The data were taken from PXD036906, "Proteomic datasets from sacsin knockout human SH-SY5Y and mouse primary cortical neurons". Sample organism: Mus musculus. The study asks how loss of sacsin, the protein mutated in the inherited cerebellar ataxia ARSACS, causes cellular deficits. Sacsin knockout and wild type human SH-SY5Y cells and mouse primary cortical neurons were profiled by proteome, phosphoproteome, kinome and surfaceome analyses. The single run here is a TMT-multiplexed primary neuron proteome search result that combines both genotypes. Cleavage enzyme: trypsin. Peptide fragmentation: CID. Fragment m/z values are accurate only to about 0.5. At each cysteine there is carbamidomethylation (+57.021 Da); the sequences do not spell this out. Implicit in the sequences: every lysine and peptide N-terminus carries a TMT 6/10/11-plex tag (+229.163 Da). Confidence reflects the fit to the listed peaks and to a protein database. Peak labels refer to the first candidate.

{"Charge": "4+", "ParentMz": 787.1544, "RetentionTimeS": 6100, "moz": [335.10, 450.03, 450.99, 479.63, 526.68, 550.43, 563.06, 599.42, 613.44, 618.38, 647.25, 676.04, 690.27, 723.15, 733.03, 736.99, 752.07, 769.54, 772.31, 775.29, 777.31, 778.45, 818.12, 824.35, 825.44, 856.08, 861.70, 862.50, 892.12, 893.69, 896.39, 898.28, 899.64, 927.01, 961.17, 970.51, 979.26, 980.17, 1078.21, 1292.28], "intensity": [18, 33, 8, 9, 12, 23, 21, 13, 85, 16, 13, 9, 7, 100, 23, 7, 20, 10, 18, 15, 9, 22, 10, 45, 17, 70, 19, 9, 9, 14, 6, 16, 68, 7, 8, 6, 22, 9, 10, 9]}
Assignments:
m/z 335.10: y2
m/z 450.03: y3
m/z 450.99: y3 iso1
m/z 479.63: b7^2
m/z 563.06: y4
m/z 613.44: b10^2
m/z 647.25: y11^2
m/z 676.04: y5 or y12^2
m/z 733.03: b13^2
m/z 772.31: b5
m/z 777.31: y6
m/z 892.12: y7
m/z 898.28: b16^2
m/z 927.01: b17^2
m/z 970.51: b18^2
m/z 979.26: y8
m/z 980.17: y8 iso1
m/z 1078.21: y9
m/z 1292.28: b24^2
Plausible peptides:
1. RMPGTDAPGIPAALAFGSQVSDTLLDCR	high, 99%
Modified residues: only the fixed ones
Precursor mass error: -0.4 ppm
Matched intensity: 39%
Backbone bonds with an ion: 14 of 27
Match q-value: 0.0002
Measured neutral mass: 3144.588 Da
Order not fixed by the main ion series: R1-T5, D6-A7, P8-I10, P11-A13, L14-F16, T23-L24, C27-R28